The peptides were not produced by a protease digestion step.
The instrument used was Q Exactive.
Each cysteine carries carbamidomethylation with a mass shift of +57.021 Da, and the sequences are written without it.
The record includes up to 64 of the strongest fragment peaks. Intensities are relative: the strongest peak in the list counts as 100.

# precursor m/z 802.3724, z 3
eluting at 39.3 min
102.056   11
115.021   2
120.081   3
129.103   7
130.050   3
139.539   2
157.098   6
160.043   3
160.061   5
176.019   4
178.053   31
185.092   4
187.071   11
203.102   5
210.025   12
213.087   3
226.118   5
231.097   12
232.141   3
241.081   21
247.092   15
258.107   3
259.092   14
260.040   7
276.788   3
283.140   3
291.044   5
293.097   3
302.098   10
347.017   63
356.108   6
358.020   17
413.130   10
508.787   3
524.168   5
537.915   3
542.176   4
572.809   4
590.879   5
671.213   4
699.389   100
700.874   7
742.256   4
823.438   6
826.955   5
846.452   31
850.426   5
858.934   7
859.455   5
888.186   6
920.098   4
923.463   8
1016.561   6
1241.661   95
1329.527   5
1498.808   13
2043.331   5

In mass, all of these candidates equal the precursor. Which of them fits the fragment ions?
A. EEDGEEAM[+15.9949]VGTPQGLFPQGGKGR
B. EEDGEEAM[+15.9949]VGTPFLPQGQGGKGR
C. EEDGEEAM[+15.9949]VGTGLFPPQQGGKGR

A

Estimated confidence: 99%
Assignments: a1+ 102.056, imm F 120.081, int VG-CO 129.103, int VG 157.098, int GE 187.071, int PQ 226.118, a2+ 231.097, y2+ 232.141, b2-H2O+ 241.081, b2+ 259.092, int PQG 283.140, int EDG 302.098, b3-H2O+ 356.108, b4-H2O+ 413.130, y10++ 508.787, b5-H2O+ 542.176, y11++ 572.809, b6-H2O+ 671.213, y7+ 699.389, b7-H2O+ 742.256, y16++ 823.438, y8+ 846.452, y17-NH3++ 850.426, y17++ 858.934, y18++ 923.463, y10+ 1016.561, y12+ 1241.661, y15+ 1498.808